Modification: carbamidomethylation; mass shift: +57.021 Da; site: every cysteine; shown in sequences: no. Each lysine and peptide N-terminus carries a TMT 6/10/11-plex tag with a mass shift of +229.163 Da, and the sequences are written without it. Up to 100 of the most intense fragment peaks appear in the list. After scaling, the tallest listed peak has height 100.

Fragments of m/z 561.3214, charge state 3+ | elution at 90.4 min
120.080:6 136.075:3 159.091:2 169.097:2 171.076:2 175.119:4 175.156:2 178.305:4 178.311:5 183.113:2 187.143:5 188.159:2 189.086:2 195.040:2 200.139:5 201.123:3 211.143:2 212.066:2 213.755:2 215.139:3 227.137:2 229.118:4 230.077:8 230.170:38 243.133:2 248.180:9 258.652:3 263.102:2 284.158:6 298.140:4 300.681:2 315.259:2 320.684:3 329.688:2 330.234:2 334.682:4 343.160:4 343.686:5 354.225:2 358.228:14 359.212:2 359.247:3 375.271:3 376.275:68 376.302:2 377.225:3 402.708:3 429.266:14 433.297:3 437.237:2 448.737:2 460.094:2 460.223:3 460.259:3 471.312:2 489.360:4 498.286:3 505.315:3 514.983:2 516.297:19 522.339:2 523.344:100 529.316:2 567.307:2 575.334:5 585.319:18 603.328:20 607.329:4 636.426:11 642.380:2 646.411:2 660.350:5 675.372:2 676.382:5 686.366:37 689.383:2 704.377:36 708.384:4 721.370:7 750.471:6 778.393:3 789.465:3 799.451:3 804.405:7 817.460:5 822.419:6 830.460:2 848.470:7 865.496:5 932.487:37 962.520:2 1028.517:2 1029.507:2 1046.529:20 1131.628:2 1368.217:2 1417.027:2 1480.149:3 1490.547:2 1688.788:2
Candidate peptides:
1) QASSTLDNLFK	very high, 99%
Calculated mass: 1680.9452 Da; Mass error: -1.7 ppm; Matched intensity: 73%; Protein: Protein S100 (S100g, Q91XG5); Residues: 46-56; Organism: Mus musculus; Observed mass: 1680.942 Da; Order taken from the database: none
Fragment assignments:
120.080: imm(F)
171.076: ST-H2O internal
187.143: TL-CO internal
189.086: ST internal
201.123: LD-CO internal
215.139: TL internal
229.118: LD internal
230.077: DN internal
230.170: intact tag
330.234: a1+
343.160: LDN internal
358.228: b1+
359.247: y1-NH3+
376.275: y1+
429.266: b2+
498.286: b3-H2O+
516.297: b3+
523.344: y2+
575.334: a4+
585.319: b4-H2O+
603.328: b4+
636.426: y3+
676.382: a5+
686.366: b5-H2O+
704.377: b5+
750.471: y4+
789.465: a6+
799.451: b6-H2O+
817.460: b6+
848.470: y5-NH3+
865.496: y5+
932.487: b7+
1028.517: b8-H2O+
1029.507: b8-NH3+
1046.529: b8+

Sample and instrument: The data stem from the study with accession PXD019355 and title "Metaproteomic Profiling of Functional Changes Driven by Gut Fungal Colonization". The origin of the sample is Mus musculus. Recorded for this sample: material: jejunal tissue. Protease used: trypsin. These are HCD spectra acquired on Orbitrap Fusion Lumos.